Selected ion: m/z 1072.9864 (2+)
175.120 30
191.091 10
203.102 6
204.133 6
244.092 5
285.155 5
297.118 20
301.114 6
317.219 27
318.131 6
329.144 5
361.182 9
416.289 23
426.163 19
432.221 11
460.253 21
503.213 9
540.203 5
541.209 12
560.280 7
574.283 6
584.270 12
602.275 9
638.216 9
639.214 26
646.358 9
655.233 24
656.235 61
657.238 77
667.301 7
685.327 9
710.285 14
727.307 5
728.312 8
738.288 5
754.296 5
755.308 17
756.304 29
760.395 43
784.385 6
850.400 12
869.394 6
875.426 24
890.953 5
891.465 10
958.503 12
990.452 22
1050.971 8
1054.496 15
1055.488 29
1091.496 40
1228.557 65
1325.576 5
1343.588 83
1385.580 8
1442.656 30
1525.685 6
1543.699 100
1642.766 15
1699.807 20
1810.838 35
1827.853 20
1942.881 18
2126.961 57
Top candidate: TTDQGVTVDHTDDSLQAGER
Reliability: confident
Modified residues: none
Monoisotopic mass: 2143.9618 Da
Explained intensity: 53%
Bonds covered: 16 of 19
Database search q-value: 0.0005
Precursor neutral mass: 2143.958 Da
Marked peaks:
175.120 → y1
203.102 → b2
244.092 → internal-DQ
285.155 → internal-QGV
301.114 → internal-DQG
318.131 → b3
361.182 → y3
432.221 → y4
503.213 → b5
560.280 → y5
574.283 → a6
584.270 → b6-H2O
602.275 → b6
760.395 → y7
784.385 → b8-H2O
850.400 → y16 2+
875.426 → y8
990.452 → y9
1091.496 → y10
1228.557 → y11
1325.576 → y12-H2O
1343.588 → y12
1385.580 → b13
1442.656 → y13
1525.685 → y14-H2O
1543.699 → y14
1642.766 → y15
1699.807 → y16
1810.838 → y17-NH3
1827.853 → y17
1942.881 → y18

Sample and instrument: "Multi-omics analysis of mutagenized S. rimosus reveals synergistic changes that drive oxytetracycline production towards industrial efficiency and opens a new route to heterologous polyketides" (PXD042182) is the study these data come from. Organism of origin: Streptomyces rimosus subsp. rimosus. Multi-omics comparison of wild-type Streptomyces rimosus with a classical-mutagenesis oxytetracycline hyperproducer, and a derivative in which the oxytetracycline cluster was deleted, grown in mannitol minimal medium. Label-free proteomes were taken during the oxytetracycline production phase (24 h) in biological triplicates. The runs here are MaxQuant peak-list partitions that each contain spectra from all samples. Peptides were produced with trypsin as the protease. The measurements were made on Q Exactive HF. These are deconvoluted peaks, so an ion of higher charge, the precursor included, can appear at its 1+ m/z.